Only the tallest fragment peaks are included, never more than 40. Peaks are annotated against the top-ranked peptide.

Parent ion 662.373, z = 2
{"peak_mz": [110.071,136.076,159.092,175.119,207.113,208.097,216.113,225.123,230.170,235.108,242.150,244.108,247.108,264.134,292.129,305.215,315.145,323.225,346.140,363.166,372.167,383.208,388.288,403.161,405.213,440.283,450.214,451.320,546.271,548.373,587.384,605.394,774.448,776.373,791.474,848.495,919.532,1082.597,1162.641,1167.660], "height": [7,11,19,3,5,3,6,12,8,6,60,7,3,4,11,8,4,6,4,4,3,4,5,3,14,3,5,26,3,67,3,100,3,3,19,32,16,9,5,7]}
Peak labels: 136.08 immonium Y, 159.09 immonium W, 207.11 int YA-CO, 216.11 int GW-CO, 225.12 b2-NH3, 235.11 int YA, 242.15 b2, 244.11 int GW, 264.13 int QY-CO, 292.13 int QY, 305.22 cleaved tag, 315.15 int AGW, 363.17 int QYA, 372.17 int AGWG, 405.21 b3, 451.32 y1, 548.37 y2, 587.38 y3-H2O, 605.39 y3, 774.45 y4-NH3, 776.37 b7, 791.47 y4, 848.50 y5, 919.53 y6, 1082.60 y7
First choice: LQYAGWGPK(+304.21), firm, 99%
Modified residues: a TMTpro tag on K9
Theoretical neutral mass: 1322.7308 Da
Explained intensity: 86%
Bonds covered: 7 of 8
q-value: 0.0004
Protein match: A-type potassium channel modulatory protein DPP6 (Dpp6, P46101)
Taxon: Rattus norvegicus
Residues whose order the peaks leave open: L1-Q2

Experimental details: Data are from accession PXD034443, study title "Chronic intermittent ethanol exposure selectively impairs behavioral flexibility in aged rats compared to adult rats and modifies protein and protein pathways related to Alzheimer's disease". The sample material stems from Rattus norvegicus. Experimental condition: material: hippocampus; time: young adult (8 weeks old at start); tmt mix: ethanol gavage and water gavage rats; fraction: 6. Proteolysis was carried out with trypsin. Spectra from Q Exactive HF.